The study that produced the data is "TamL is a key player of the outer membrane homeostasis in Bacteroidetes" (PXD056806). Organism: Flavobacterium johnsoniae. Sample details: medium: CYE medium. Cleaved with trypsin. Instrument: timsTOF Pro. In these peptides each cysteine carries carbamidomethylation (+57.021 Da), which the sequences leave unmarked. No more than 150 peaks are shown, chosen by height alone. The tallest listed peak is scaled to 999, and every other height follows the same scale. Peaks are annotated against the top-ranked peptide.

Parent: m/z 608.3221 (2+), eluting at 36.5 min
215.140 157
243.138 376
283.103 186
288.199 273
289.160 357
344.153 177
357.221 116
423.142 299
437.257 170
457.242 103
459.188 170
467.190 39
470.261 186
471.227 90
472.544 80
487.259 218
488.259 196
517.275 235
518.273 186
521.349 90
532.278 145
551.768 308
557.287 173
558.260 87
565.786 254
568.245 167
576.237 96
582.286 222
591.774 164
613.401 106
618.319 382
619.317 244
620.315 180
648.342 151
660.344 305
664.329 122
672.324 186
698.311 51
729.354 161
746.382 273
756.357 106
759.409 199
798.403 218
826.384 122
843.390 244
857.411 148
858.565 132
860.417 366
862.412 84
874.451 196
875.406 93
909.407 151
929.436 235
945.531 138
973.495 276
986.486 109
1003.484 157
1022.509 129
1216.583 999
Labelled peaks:
- y2 +LR, 288.20
- y4 +ND, 517.28
- y5 +T, 618.32
- y6 +Q, 746.38
- y7 +N, 860.42
- y8 +L, 973.50
- y8^2, 487.26
- b2 +EL, 243.14
- b4 +LN, 470.26
- y6-NH3, 729.35
- y7-NH3, 843.39
- a2, 215.14
- internal LNQT, 457.24
- y5 isotope, 619.32
- y5 2nd isotope, 620.32
Matches: {"ELLNQTNDLR": 0.99}
Modified residues: none
Matched intensity: 32%
Bond coverage: 6 of 9
Residues the ladder does not order: E1-L2, N7-D8, L9-R10